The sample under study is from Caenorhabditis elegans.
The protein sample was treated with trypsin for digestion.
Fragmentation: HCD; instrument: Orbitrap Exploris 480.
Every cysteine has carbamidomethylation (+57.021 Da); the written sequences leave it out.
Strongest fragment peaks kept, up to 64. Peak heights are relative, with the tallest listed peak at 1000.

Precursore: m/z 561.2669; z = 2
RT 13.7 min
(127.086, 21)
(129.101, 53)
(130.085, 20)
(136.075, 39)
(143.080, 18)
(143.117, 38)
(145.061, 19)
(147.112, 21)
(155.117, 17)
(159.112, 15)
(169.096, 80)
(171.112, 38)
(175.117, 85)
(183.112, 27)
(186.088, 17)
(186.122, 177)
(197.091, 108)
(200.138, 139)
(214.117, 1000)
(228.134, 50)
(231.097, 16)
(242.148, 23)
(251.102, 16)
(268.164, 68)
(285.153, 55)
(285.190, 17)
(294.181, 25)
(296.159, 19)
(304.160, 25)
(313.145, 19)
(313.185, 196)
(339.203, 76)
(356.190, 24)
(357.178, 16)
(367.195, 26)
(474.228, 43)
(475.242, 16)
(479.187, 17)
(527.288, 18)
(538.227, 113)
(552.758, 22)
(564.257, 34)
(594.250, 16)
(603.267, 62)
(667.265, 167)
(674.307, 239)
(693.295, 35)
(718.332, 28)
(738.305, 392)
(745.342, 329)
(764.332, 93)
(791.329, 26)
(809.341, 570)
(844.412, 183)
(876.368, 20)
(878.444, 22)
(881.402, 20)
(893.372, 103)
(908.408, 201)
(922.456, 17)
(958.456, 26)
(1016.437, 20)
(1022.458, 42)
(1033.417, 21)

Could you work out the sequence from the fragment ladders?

For precursor m/z 561.2669 and charge 2+: neutral mass 1120.519 Da.

From the C-terminus, the y series, with water plus one proton (19.018) as its origin:
y1 175.117: +156.099 = R
y2 304.160: +129.043 = E
y4 538.227: +234.067 = tentatively M(+15.99) + S, order unknown
y5 667.265: +129.038 = E
y6 738.305: +71.040 = A
y7 809.341: +71.036 = A
y8 908.408: +99.067 = V
y9 1022.458: +114.050 = N
Gap from the last y ion to MH+: 99.07 = V

Here is the b series, read from the N-terminus and starting from a proton (1.007):
b2 214.117: +213.110 = tentatively G + R, or N + V, order unknown
b3 313.185: +99.068 = V

These steps get as far as VNVAAE[gap 234.067]ER, leaving the gaps open.

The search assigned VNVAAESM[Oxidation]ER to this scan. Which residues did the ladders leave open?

234.067: SM[Oxidation], 234.067 by calculation
Calculated mass 1120.518 Da; observed 1120.519 Da.

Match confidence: 99%
Matched peaks: 143.080 is internal-AA, 143.117 is internal-VA-CO, 171.112 is internal-VA, 175.117 is y1, 186.122 is a2, 197.091 is b2-NH3, 214.117 is b2, 242.148 is internal-VAA, 285.153 is internal-NVA, 285.190 is a3, 296.159 is b3-NH3, 304.160 is y2, 313.185 is b3, 356.190 is internal-NVAA, 367.195 is b4-NH3, 474.228 is y4-CH4SO, 538.227 is y4, 603.267 is y5-CH4SO, 667.265 is y5, 674.307 is y6-CH4SO, 738.305 is y6, 745.342 is y7-CH4SO, 791.329 is y7-H2O, 809.341 is y7, 844.412 is y8-CH4SO, 908.408 is y8, 958.456 is y9-CH4SO, 1022.458 is y9